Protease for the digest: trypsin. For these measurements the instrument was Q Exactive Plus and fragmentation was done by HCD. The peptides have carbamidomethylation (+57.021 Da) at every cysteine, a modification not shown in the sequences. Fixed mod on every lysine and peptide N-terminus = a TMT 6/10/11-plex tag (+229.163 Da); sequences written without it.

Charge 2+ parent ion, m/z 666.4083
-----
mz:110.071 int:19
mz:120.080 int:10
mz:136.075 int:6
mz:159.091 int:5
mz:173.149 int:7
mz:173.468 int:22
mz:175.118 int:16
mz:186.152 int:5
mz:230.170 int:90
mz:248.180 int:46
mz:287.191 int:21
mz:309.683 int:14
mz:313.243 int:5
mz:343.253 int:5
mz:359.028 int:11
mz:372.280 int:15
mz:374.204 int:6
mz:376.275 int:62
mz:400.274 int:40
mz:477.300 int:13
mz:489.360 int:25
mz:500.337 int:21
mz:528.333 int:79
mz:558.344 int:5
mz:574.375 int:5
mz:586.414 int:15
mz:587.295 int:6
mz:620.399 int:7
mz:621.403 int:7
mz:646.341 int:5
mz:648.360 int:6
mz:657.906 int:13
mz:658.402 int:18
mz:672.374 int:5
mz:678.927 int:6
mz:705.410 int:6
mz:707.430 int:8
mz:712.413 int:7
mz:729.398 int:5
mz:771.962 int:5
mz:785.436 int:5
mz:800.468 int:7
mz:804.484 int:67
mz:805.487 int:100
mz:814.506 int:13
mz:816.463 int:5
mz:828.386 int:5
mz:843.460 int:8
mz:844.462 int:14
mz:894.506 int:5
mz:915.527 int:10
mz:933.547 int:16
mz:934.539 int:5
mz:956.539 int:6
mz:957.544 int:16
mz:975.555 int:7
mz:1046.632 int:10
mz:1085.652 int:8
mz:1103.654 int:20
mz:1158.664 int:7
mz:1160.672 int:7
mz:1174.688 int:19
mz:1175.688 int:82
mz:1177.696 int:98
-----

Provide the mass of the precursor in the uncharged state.
Take the m/z, subtract 1.00728, multiply what remains by 2, and you get 1330.802 Da.

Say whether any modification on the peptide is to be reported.
None.

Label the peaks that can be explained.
[(376.275, "y1 +K"), (489.360, "y2 +L"), (620.399, "y3 +M"), (707.430, "y4 +S"), (804.484, "y5 +P"), (287.191, "b1 +G"), (400.274, "b2 +L"), (528.333, "b3 +Q"), (712.413, "b5 +PS"), (843.460, "b6 +M"), (956.539, "b7 +L"), (372.280, "a2"), (500.337, "a3"), (230.170, "whole tag")]

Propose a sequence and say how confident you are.
GLQPSMLK
P(correct): 0.99